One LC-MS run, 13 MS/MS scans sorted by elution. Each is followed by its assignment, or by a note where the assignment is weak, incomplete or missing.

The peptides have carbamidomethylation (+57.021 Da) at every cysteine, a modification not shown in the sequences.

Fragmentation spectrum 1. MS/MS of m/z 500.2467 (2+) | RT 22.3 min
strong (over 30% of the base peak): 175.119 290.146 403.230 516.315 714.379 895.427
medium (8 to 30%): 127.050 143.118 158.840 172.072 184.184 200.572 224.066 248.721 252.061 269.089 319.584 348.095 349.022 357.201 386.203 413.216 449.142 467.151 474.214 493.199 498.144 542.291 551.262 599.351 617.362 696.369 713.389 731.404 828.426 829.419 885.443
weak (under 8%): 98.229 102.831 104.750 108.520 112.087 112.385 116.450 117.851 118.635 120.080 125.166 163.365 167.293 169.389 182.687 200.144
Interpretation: NGN[Ammonia-loss]NTILDR
Posterior probability: 0.70
Peak labels:
403.230	y3
175.119	y1
516.315	y4
290.146	y2
714.379	y6-NH3
617.362	y5
885.443	y8
172.072	b2
269.089	b3
731.404	y6
713.389	y6-H2O
828.426	y7
252.061	b3-NH3
386.203	y3-NH3
599.351	y5-H2O
467.151	b5-NH3
357.201	y6-H2O++
112.087	imm R-NH3

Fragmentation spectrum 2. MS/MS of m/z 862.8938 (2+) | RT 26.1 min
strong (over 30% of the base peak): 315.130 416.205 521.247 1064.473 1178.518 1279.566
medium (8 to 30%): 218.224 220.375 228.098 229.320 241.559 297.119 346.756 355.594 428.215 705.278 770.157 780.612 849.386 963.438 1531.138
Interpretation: GTSSITNTNVNDSW[Oxidation]GR
Posterior probability: 0.35
Peak labels:
1279.566	y11
1178.518	y10
521.247	y4
416.205	y3-H2O
1064.473	y9
315.130	b4-H2O
849.386	y7
428.215	b5-H2O
228.098	b3-H2O

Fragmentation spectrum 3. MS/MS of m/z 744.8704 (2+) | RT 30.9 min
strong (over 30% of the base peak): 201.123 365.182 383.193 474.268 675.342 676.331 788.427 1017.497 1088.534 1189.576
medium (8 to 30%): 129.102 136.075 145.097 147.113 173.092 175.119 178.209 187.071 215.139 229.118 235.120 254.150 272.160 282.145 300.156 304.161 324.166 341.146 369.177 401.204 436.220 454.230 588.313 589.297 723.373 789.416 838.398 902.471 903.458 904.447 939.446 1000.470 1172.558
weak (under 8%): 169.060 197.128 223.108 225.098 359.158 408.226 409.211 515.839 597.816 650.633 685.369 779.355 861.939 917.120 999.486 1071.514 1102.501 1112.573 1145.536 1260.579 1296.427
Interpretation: EGLTANNISN[Deamidated]GIER
Posterior probability: 0.80
Alternatives: EGLTAN[Deamidated]NISNGIER, 0.10; EGLTANN[Deamidated]ISNGIER, 0.10
The peaks do not settle the modification site.
Peak labels, taking the likeliest candidate:
1017.497	y9
1088.534	y10
676.331	y6
1189.576	y11
474.268	y4
383.193	b4-H2O
201.123	internal-IS
903.458	y8
789.416	y7
187.071	b2
1000.470	y9-NH3
175.119	y1
300.156	b3
215.139	internal-LT
304.161	y2
454.230	b5-H2O
272.160	a3
589.297	y5
401.204	b4
1172.558	y11-NH3
145.097	internal-TA-CO
282.145	b3-H2O
173.092	internal-TA
1071.514	y10-NH3
169.060	b2-H2O
197.128	internal-LT-H2O
999.486	y9-H2O

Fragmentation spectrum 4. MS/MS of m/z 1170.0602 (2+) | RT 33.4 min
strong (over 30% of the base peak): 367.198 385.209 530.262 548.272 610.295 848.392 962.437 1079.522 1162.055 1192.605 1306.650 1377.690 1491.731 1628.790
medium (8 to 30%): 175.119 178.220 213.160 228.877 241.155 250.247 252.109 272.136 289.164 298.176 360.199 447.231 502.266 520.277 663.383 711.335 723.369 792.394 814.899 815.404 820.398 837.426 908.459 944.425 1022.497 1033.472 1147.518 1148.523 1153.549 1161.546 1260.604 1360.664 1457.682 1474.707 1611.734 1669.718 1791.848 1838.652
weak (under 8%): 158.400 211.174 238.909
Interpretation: [Delta:H(2)C(2)]-LTGSYYHNANLGNANIYSANR
Posterior probability: 0.90
Calculated mass: 2338.1091 Da
Peak labels:
1491.731	y14
1079.522	y10
1377.690	y13
1628.790	y15
367.198	b4-H2O
1306.650	y12
530.262	b5-H2O
385.209	b4
1192.605	y11
848.392	b7
962.437	b8
1162.055	precursor-NH3++ isotope
610.295	y5
548.272	b5
1022.497	y9
252.109	internal-HN
1474.707	y14-NH3
820.398	y7-NH3
175.119	y1
447.231	y4
711.335	b6
241.155	b2
1360.664	y13-NH3
1033.472	b9
1161.546	precursor-NH3++
1791.848	y16
520.277	a5
815.404	y15++ isotope
298.176	b3
814.899	y15++
289.164	y2
908.459	y8
1260.604	b11
837.426	y7
1147.518	b10
944.425	b8-H2O
360.199	y3
272.136	y2-NH3
213.160	a2

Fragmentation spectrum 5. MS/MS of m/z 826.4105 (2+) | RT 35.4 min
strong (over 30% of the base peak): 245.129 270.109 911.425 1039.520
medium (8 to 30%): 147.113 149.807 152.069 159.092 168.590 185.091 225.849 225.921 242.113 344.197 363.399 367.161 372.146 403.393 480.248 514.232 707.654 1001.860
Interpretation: [Delta:H(2)C(2)]-ENPFVKPFYDQNK
Posterior probability: 0.90
Calculated mass: 1650.8042 Da
Peak labels:
911.425	y7
270.109	b2
245.129	internal-PF
1039.520	y8
242.113	a2
344.197	internal-PFV
514.232	b4
367.161	b3
147.113	y1

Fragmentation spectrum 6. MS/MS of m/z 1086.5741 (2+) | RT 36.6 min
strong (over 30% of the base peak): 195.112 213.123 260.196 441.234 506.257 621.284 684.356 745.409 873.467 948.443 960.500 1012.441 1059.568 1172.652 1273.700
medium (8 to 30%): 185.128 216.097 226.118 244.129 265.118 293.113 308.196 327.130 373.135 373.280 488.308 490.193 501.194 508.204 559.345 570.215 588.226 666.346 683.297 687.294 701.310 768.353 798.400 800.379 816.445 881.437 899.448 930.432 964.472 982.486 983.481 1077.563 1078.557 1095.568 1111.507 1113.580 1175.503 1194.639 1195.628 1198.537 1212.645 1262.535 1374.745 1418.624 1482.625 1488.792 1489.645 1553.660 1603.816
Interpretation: [Delta:H(2)C(2)]-VSIDKDNTTIVSGAGEADIIK
Posterior probability: 0.90
Calculated mass: 2171.1321 Da
Peak labels:
960.500	y10
1059.568	y11
213.123	b2
1273.700	y13
195.112	b2-H2O
684.356	b6
441.234	b4
873.467	y9
1172.652	y12
745.409	y7
260.196	y2
1603.816	y16
559.345	y5
1488.792	y15
185.128	a2
488.308	y4
1374.745	y14
373.280	y3
244.129	internal-DK
1095.568	b10-H2O
1212.645	b11
308.196	b3-H2O
798.400	b7
666.346	b6-H2O
1113.580	b10
1077.563	precursor-H2O++
373.135	internal-GEAD
816.445	y8
1194.639	b11-H2O
216.097	internal-NT
1195.628	b11-NH3
899.448	b8
881.437	b8-H2O
983.481	b9-H2O isotope
982.486	b9-H2O

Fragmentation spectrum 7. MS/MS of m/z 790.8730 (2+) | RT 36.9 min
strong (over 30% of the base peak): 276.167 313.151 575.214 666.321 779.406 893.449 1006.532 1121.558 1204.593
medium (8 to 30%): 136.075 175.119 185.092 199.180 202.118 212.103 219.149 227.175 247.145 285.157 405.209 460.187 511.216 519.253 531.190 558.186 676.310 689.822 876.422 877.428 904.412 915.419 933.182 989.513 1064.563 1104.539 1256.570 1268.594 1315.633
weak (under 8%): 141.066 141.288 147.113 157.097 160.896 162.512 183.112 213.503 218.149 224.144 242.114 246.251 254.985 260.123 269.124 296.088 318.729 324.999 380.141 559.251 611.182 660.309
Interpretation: [Delta:H(2)C(2)]-TGQM[Oxidation]DINIFNETR
Posterior probability: 0.90
Calculated mass: 1579.7301 Da
Peak labels:
893.449	y7
1121.558	y9
666.321	y5
313.151	b3
1006.532	y8
1204.593	y10-CH4SO
575.214	b5
779.406	y6
276.167	y2
519.253	y4
1268.594	y10
460.187	b4
185.092	b2
175.119	y1
558.186	b5-NH3
915.419	b8
285.157	a3
1104.539	y9-NH3
511.216	b5-CH4SO
877.428	y7-NH3 isotope
876.422	y7-NH3
689.822	y11-H2O++
989.513	y8-NH3
405.209	y3
157.097	a2

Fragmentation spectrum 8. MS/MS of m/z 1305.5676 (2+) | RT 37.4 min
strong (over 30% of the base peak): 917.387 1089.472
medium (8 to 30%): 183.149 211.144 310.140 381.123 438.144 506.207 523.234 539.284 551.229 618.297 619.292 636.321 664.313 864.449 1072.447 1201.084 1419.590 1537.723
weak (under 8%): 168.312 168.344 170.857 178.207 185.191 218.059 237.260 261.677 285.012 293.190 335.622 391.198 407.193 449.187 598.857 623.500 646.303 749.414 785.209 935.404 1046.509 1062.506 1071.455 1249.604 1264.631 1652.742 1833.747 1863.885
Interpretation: CGYGILIGDQNTGGDPGW[Oxidation]DGNGGSAR
Posterior probability: 0.30
Alternatives: CGYGILIGDQNTGGDP[Oxidation]GWDGNGGSAR, 0.05
The peaks do not settle the modification site.
Peak labels, taking the likeliest candidate:
1089.472	y11
618.297	y7
523.234	a5
551.229	b5
438.144	b4
636.321	a6
664.313	b6
381.123	b3
1072.447	y11-NH3
1419.590	y15
391.198	internal-GYGI
1071.455	y11-H2O
218.059	b2
646.303	b6-H2O
1833.747	y19
935.404	y9

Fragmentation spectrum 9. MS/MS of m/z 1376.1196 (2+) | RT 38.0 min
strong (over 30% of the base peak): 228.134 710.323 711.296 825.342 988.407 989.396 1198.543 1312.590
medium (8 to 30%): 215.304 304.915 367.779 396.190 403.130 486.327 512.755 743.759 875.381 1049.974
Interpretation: NLQTASM[Oxidation]ASVTSMTNPLYN[Deamidated]YDGNNK
Posterior probability: 0.25
Alternatives: NLQTASM[Oxidation]ASVTSMTNPLYNYDGNN[Deamidated]K, 0.25; NLQTASM[Oxidation]ASVTSMTNPLYNYDGN[Deamidated]NK, 0.20; NLQTASMASVTSM[Oxidation]TNPLYN[Deamidated]YDGNNK, 0.15
The peaks do not settle the modification site.
Peak labels, taking the likeliest candidate:
1198.543	y10
825.342	y7
988.407	y8
710.323	y6
1312.590	y11
228.134	b2

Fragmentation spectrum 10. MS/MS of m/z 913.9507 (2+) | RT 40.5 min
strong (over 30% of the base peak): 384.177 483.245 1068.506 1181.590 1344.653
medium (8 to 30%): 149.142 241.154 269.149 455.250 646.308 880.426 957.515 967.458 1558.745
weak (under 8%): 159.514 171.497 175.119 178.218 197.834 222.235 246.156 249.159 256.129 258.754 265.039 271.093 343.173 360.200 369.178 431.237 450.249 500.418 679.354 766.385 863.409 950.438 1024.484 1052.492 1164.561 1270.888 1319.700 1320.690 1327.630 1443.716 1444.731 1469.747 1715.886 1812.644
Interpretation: [Delta:H(2)C(2)]-LEDVYLTSNSTFANAR
Posterior probability: 0.90
Calculated mass: 1825.8846 Da
Peak labels:
384.177	b3
1068.506	y10
483.245	b4
1181.590	y11
1344.653	y12
967.458	y9
455.250	a4
269.149	b2
241.154	a2
646.308	b5
1558.745	y14
880.426	y8
1327.630	y12-NH3
431.237	y4
679.354	y6
1164.561	y11-NH3
766.385	y7
175.119	y1
1444.731	y13 isotope
1443.716	y13
246.156	y2
360.200	y3
950.438	y9-NH3
343.173	y3-NH3

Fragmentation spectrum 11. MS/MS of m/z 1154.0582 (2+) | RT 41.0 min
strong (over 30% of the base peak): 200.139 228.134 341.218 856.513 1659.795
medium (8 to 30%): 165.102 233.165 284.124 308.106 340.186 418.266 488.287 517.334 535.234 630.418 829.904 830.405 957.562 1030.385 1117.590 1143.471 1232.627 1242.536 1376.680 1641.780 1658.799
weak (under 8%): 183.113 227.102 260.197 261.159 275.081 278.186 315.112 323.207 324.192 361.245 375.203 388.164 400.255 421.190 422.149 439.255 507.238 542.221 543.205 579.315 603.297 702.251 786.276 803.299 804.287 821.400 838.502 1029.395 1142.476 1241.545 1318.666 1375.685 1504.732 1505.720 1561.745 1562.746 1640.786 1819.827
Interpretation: NIIFCPGEGSN[Deamidated]CTPEIVGTIK
Posterior probability: 0.85
Alternatives: NIIFCPGEGSNCTPEIVGTIK picked at isotope +1, 0.05
Either deamidation, or the instrument picked a heavier isotope.
Calculated mass: 2306.0923 Da
Peak labels, taking the likeliest candidate:
228.134	b2
341.218	b3
200.139	a2
856.513	y8
1659.795	y16
418.266	y4
830.405	y16++
1376.680	y13
517.334	y5
1117.590	y10
488.287	b4
957.562	y9
340.186	internal-PEI
1641.780	y16-H2O
284.124	internal-PGE
630.418	y6
308.106	internal-FC
1232.627	y11
233.165	internal-IF-CO
227.102	internal-PE
1562.746	y15
1819.827	y17
261.159	internal-IF
1505.720	y14
821.400	y16-H2O++
400.255	y4-H2O
543.205	internal-PGEGSN[Deamidated]
421.190	internal-IFC
439.255	internal-PEIV
260.197	y2
315.112	internal-CPG
324.192	b3-NH3
361.245	y3
838.502	y8-H2O
323.207	b3-H2O

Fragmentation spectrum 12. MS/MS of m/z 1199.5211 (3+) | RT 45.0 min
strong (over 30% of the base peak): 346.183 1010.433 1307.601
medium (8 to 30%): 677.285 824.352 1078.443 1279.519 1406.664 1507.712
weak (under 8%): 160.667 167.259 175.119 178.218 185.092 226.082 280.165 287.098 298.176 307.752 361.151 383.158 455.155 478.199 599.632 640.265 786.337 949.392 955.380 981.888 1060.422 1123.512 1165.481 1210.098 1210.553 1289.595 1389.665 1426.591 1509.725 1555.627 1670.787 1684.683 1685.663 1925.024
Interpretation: N[Deamidated]GNIDDRYESNFEEQNYTVPSIWFSEDGNR
Posterior probability: 0.85
Alternatives: NGN[Deamidated]IDDRYESNFEEQNYTVPSIWFSEDGNR, 0.10
The peaks do not settle the modification site.
Calculated mass: 3595.5400 Da
Peak labels, taking the likeliest candidate:
1307.601	y11
346.183	y3
1010.433	y8
824.352	y7
1507.712	y13
1279.519	b11
1406.664	y12
1078.443	b9
677.285	y6
1555.627	b13
287.098	b3
1210.553	y10
949.392	b8
1289.595	y11-H2O
1123.512	y9
1165.481	b10
1060.422	b9-H2O
640.265	b11++
1426.591	b12
786.337	b7
1684.683	b14
280.165	internal-TVP-H2O
1670.787	y14
383.158	b4-NH3
185.092	internal-PS
298.176	internal-TVP
955.380	b16-NH3++
175.119	y1

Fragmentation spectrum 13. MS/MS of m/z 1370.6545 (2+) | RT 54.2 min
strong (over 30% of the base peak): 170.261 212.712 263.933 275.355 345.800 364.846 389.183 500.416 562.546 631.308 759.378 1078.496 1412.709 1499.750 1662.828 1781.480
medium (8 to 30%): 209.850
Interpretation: [Delta:H(2)C(2)]-TFNLEWNFYSPNSELISTGNQPR
Posterior probability: 0.35
Peak labels:
1412.709	y13
389.183	b3
759.378	y7
1499.750	y14
631.308	b5
1662.828	y15
1078.496	b8

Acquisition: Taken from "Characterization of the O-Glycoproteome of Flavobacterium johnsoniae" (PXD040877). Organism: Flavobacterium johnsoniae UW101. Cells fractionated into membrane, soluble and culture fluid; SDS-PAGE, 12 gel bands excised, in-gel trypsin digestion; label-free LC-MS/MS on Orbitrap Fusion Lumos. Experimental condition: strain: UW101; extract: SDS-PAGE gel bands, trypsin digest. Protease used: trypsin. The instrument was Orbitrap Fusion Lumos.